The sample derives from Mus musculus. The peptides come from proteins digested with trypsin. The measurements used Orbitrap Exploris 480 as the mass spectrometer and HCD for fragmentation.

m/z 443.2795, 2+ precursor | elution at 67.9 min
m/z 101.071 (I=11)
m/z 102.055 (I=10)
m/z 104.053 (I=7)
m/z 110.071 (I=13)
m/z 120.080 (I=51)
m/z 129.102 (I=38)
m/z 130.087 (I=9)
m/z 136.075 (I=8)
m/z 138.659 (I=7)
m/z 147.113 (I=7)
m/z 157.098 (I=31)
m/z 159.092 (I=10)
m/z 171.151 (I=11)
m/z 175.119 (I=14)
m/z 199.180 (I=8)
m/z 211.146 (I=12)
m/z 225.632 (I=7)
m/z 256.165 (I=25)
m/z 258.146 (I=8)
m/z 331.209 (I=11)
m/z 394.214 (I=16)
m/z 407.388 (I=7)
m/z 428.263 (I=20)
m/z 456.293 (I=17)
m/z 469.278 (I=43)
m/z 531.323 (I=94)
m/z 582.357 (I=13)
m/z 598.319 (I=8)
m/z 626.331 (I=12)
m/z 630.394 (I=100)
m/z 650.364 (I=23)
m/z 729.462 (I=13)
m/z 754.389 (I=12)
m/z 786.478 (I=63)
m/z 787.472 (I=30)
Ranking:
1. VGVVSLGVR, 99%
Chemical formula: C39H72N12O11
Calculated monoisotopic mass: 884.5444 Da
Precursor mass error: +0.1 ppm
Intensity explained: 52%
Source protein: Stabilin-1 (Stab1, Q8R4Y4)
Residues: 2280-2288
Neutral mass: 884.544 Da
Order not shown by the fragments: S5-L6, G7-V8
Explained peaks:
m/z 101.071 (I=11) ?
m/z 102.055 (I=10) ?
m/z 104.053 (I=7) ?
m/z 110.071 (I=13) ?
m/z 120.080 (I=51) ?
m/z 129.102 (I=38) a2
m/z 130.087 (I=9) ?
m/z 136.075 (I=8) ?
m/z 138.659 (I=7) ?
m/z 147.113 (I=7) ?
m/z 157.098 (I=31) b2
m/z 159.092 (I=10) ?
m/z 171.151 (I=11) ?
m/z 175.119 (I=14) y1
m/z 199.180 (I=8) ?
m/z 211.146 (I=12) ?
m/z 225.632 (I=7) ?
m/z 256.165 (I=25) b3
m/z 258.146 (I=8) internal SLG
m/z 331.209 (I=11) y3
m/z 394.214 (I=16) ?
m/z 407.388 (I=7) ?
m/z 428.263 (I=20) ?
m/z 456.293 (I=17) ?
m/z 469.278 (I=43) ?
m/z 531.323 (I=94) y5
m/z 582.357 (I=13) ?
m/z 598.319 (I=8) ?
m/z 626.331 (I=12) ?
m/z 630.394 (I=100) y6
m/z 650.364 (I=23) ?
m/z 729.462 (I=13) y7
m/z 754.389 (I=12) ?
m/z 786.478 (I=63) y8
m/z 787.472 (I=30) ?